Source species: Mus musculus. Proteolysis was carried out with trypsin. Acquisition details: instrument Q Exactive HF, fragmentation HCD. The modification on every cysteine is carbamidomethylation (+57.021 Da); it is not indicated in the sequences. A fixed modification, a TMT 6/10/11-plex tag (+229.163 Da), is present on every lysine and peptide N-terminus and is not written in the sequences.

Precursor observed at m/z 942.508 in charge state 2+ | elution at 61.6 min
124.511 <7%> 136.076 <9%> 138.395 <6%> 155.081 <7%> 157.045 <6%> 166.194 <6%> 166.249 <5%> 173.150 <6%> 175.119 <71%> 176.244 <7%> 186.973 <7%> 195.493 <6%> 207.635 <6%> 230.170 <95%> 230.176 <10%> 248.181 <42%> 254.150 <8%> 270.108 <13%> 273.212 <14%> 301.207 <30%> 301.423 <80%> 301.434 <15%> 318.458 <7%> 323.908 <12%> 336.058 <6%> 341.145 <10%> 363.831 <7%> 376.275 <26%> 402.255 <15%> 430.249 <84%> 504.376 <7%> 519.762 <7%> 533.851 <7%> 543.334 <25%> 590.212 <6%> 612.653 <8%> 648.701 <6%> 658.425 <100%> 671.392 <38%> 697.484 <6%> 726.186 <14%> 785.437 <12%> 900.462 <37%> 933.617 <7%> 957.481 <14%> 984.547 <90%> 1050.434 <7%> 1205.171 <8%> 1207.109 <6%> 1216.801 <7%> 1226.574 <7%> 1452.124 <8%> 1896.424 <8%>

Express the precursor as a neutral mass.
Mass (neutral) 1883.001 Da, computed as (m/z − 1.00728) × 2.

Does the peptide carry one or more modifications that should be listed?
The answer is no.

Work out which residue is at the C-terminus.
Residue: arginine (R).

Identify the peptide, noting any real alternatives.
#1 AELQNDGPGDASLVLR | 99%

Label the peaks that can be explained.
658.425 = y6, 230.170 = cleaved tag, 984.547 = y10, 430.249 = b2, 175.119 = y1, 671.392 = b4, 900.462 = b6, 301.207 = b1, 543.334 = b3, 402.255 = a2, 273.212 = a1, 957.481 = b7, 270.108 = internal DGP, 785.437 = b5, 341.145 = internal PGDA, 1226.574 = b10, 155.081 = internal GP

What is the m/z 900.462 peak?
The signal at m/z 900.462 is annotated b6: the first 6 residues (AELQND), charge 1+.

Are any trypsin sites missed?
Zero.